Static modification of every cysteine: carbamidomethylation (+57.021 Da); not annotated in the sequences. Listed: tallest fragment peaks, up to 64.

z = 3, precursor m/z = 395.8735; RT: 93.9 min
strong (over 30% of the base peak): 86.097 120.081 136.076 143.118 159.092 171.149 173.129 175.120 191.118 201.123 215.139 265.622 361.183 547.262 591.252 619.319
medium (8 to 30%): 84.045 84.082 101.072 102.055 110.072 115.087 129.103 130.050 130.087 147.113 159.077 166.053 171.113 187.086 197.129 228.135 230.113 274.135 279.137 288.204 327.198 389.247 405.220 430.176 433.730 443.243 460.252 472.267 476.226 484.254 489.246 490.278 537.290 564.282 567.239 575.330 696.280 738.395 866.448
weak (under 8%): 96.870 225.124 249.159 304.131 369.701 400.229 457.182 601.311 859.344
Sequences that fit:
  AFTGAYWNKK [almost certain, 99%]
Modifications: none
Theoretical neutral mass: 1184.5978 Da
Error: +0.7 ppm
Cleavages seen: 7 of 9
Order taken from the database: A1-F2, N8-K9
Assignments: 84.082 = imm K-NH3, 120.081 = imm F, 129.103 = y1-H2O, 130.087 = y1-NH3, 136.076 = imm Y, 147.113 = y1, 159.092 = imm W, 191.118 = a2, 230.113 = int TGA, 361.183 = y5-NH3++, 369.701 = y5++, 389.247 = y3, 405.220 = y6++, 433.730 = y7++, 484.254 = y8++, 575.330 = y4, 738.395 = y5, 866.448 = y7

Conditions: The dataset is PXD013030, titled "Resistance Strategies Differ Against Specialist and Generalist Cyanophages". Experimental condition: organism: Synechococcus; treatment: cyanophage infection. Cleaved with trypsin. Spectra from Q Exactive, fragmentation method HCD.